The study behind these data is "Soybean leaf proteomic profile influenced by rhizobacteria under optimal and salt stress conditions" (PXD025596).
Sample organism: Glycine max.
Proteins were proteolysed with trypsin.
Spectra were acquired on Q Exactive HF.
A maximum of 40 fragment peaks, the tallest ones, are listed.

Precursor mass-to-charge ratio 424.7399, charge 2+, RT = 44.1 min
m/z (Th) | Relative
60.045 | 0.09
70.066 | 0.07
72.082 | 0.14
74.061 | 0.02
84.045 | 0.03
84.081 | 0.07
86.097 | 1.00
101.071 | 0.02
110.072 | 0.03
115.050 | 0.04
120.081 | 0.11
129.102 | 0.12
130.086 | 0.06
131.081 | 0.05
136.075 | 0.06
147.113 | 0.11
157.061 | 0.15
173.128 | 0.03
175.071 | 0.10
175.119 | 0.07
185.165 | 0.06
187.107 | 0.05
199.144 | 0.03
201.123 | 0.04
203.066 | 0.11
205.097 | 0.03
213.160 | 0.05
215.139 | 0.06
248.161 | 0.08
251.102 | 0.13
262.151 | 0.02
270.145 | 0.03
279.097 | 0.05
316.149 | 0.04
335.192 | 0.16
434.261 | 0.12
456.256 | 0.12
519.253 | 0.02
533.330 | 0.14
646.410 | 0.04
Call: SDIVVSTK
P(correct): 99%
Monoisotopic mass: 847.4651 Da; Precursor error: +0.2 ppm; Cleavages seen: 6 of 7; Neutral mass: 847.465 Da
Assigned peaks: [(86.097, "L/I immonium"), (335.192, "y_3"), (72.082, "V immonium"), (533.330, "y_5"), (434.261, "y_4"), (129.102, "y_1-H2O"), (147.113, "y_1"), (203.066, "b_2"), (175.071, "a_2"), (60.045, "a_1"), (248.161, "y_2"), (84.081, "K-NH3 immonium"), (130.086, "y_1-NH3"), (185.165, "internal IV-CO"), (187.107, "internal VS"), (213.160, "internal IV"), (646.410, "y_6"), (316.149, "b_3"), (199.144, "internal VV"), (74.061, "T immonium")]